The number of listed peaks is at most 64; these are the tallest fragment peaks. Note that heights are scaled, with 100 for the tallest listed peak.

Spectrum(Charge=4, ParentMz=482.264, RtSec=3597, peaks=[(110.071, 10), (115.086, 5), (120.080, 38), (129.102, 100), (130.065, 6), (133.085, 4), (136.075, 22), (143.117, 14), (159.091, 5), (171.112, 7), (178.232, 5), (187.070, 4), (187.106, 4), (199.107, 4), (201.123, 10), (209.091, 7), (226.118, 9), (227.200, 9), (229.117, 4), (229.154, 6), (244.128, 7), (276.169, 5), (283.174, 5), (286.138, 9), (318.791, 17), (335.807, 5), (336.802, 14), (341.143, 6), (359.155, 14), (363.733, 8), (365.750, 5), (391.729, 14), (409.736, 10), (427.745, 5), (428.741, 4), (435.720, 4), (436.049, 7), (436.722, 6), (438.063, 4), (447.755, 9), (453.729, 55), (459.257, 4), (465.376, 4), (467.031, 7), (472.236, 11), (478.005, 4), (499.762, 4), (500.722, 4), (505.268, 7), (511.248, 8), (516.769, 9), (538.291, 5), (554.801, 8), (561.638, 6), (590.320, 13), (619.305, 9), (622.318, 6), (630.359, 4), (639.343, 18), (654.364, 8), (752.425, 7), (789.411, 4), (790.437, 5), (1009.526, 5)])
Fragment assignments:
- 511.25: y4
- 639.34: y5
- 752.43: y6
- 447.76: y8^2
- 1009.53: y9
- 505.27: y9^2
- 554.80: y10^2
- 590.32: y11^2
- 654.36: y12^2
- 561.64: y15^3
- 244.13: b2
- 359.16: b3
- 472.24: b4
- 619.31: b5
- 459.26: b8^2
- 516.77: b9^2
- 622.32: y5-NH3
- 226.12: b2-H2O
- 341.14: b3-H2O
- 478.01: parent-NH3^4
- 286.14: int AVD
- 120.08: F immonium
- 136.08: Y immonium
Peptide: DKDLFKAVDAALKKYNS (confident)
Formula: C87H140N22O27 | Cleavages seen: 11 of 16 | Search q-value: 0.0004 | Taxon: Homo sapiens | Order taken from the database: D1-K2, K14-S17

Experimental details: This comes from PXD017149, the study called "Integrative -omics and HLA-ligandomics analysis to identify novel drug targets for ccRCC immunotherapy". organism=Homo sapiens. Sample conditions: material: tumor tissue; clinical group: clear cell renal cell carcinoma; extract: HLA class II peptides (Tü39 and L243 immunoprecipitation). Digestion enzyme: none used. Which instrument and fragmentation? LTQ Orbitrap and HCD.